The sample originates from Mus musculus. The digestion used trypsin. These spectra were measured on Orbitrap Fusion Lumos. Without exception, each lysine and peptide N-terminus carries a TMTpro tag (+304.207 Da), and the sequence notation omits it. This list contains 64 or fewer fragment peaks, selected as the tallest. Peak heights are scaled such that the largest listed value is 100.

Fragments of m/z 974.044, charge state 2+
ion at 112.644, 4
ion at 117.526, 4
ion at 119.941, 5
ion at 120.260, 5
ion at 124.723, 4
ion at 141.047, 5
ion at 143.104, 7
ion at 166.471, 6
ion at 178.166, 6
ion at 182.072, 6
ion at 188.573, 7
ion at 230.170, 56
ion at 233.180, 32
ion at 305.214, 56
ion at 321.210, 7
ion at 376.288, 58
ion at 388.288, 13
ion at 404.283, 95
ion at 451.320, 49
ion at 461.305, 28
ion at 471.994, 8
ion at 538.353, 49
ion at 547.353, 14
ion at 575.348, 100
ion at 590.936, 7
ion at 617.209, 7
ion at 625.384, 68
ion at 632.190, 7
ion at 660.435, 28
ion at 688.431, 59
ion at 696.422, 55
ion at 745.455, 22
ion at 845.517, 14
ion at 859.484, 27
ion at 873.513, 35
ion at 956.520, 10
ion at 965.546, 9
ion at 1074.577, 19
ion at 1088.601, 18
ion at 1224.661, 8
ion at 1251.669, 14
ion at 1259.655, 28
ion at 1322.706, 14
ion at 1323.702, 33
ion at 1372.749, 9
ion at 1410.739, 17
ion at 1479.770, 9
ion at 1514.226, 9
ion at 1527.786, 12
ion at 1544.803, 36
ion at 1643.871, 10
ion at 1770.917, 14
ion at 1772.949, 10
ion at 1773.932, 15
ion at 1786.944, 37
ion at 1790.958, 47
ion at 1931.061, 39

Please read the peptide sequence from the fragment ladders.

Since the precursor at m/z 974.044 has charge 2+, its neutral mass is 1946.073 Da.

y ladder (C-terminus first), start = water + proton (19.018):
y1 451.320: +432.302 = K(+304.21)
y2 538.353: +87.033 = S
y3 625.384: +87.031 = S
y4 696.422: +71.038 = A
y5 859.484: +163.062 = Y
y7 1074.577: +215.093 = a gap that fits N + T, or Q + S (order open)
y9 1259.655: +185.078 = a gap that fits A + N, or G + Q (order open)
y10 1372.749: +113.094 = L/I
From the final y ion to the whole peptide (MH+): 574.33 = a gap that fits N + R, after taking off the terminal +304.21 (order open)

b series, read from the N-terminus, beginning at a proton (1.007):
b1 404.283: +403.276 = V with the terminal +304.21
b2 461.305: +57.022 = G
b3 575.348: +114.043 = N
b4 688.431: +113.083 = L/I
b5 745.455: +57.024 = G
b6 873.513: +128.058 = Q
b8 1088.601: +215.088 = a gap that fits N + T, or Q + S (order open)
b9 1251.669: +163.068 = Y
b10 1322.706: +71.037 = A
From the final b ion to the whole peptide (MH+ minus water): 606.36 = a gap of unknown composition

Partial sequence: VGNLGQ[215.088]YASSK. Read L as L or I.

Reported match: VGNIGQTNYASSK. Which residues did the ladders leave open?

The gap of 215.088 is TN, calculated 215.091.
Whole peptide: calculated 1946.072 Da, measured 1946.073.

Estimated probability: 99%
What each peak is:
mz,ion
305.21,tag ion
376.29,a1
404.28,b1
451.32,y1
461.31,b2
538.35,y2
547.35,a3
575.35,b3
625.38,y3
660.44,a4
688.43,b4
696.42,y4
745.46,b5
845.52,a6
859.48,y5
873.51,b6
1074.58,y7
1088.60,b8
1251.67,b9
1259.66,y9
1322.71,b10
1372.75,y10